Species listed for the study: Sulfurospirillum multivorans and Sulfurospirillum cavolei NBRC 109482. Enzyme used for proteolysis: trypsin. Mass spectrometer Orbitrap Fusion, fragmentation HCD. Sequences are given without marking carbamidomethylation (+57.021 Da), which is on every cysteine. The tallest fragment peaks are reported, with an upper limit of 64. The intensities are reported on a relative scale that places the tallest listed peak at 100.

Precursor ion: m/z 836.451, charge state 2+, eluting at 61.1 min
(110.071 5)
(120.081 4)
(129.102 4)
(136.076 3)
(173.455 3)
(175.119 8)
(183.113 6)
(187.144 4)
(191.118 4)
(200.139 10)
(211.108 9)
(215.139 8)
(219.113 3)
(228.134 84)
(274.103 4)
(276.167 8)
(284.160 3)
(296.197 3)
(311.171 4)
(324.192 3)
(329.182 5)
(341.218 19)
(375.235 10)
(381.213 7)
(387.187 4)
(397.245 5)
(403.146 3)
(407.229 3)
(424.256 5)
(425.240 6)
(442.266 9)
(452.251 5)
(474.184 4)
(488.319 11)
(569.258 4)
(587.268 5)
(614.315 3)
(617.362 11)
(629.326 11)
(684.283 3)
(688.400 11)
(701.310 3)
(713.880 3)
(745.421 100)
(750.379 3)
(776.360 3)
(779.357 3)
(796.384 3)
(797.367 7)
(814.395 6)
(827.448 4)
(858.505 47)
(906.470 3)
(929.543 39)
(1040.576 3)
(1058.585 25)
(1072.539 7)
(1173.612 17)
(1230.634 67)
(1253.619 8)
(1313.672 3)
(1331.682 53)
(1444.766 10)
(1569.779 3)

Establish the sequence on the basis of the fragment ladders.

With a charge of 2+, the precursor at m/z 836.451 amounts to 1670.887 Da as a neutral molecule.

Starting from water plus a proton (19.018), the y series reads from the C-terminus:
y1 175.119: +156.101 = R
y2 276.167: +101.048 = T
y3 375.235: +99.068 = V
y4 488.319: +113.084 = L/I
y5 617.362: +129.043 = E
y6 688.400: +71.038 = A
y7 745.421: +57.021 = G
y8 858.505: +113.084 = L/I
y9 929.543: +71.038 = A
y10 1058.585: +129.042 = E
y11 1173.612: +115.027 = D
y12 1230.634: +57.022 = G
y13 1331.682: +101.048 = T
y14 1444.766: +113.084 = L/I
How far from the last y ion to MH+? 227.13 = possibly A + R, or L/I + N, or Q + V (order not shown)

b ions in order from the N-terminus, measured from a proton (1.007):
b2 228.134: +227.127 = possibly A + R, or L/I + N, or Q + V (order not shown)
b3 341.218: +113.084 = L/I
b4 442.266: +101.048 = T
b6 614.315: +172.049 = possibly D + G (order not shown)
b8 814.395: +200.080 = possibly A + E (order not shown)

Combined: [gap 227.127]LTGDEALGAELVTR. These steps give only the mass of each gap. Leu and Ile weigh the same, so both are written L.

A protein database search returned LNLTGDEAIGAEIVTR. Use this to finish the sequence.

227.127: LN, 227.127 by calculation
Total: 1670.884 Da calculated, 1670.887 Da from the precursor.

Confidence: confident, 99%
What each peak is: y1 +R at 175.119 | y2 +T at 276.167 | y3 +V at 375.235 | y4 +I at 488.319 | y5 +E at 617.362 | y6 +A at 688.400 | y7 +G at 745.421 | y8 +I at 858.505 | y9 +A at 929.543 | y10 +E at 1058.585 | y11 +D at 1173.612 | y12 +G at 1230.634 | y13 +T at 1331.682 | y14 +L at 1444.766 | b2 +LN at 228.134 | b3 +L at 341.218 | b4 +T at 442.266 | b6 +GD at 614.315 | b8 +EA at 814.395 | y10-H2O at 1040.576 | y13-H2O at 1313.672 | y14-H2O²⁺ at 713.880 | b2-NH3 at 211.108 | b3-NH3 at 324.192 | b4-H2O at 424.256 | b4-NH3 at 425.240 | b8-H2O at 796.384 | b8-NH3 at 797.367 | a2 at 200.139 | precursor-H2O²⁺ at 827.448 | int(LT-CO) at 187.144 | int(LT) at 215.139 | int(TGD) at 274.103 | int(NLT-H2O) at 311.171 | int(NLT) at 329.182 | int(LTGD) at 387.187 | int(TGDE) at 403.146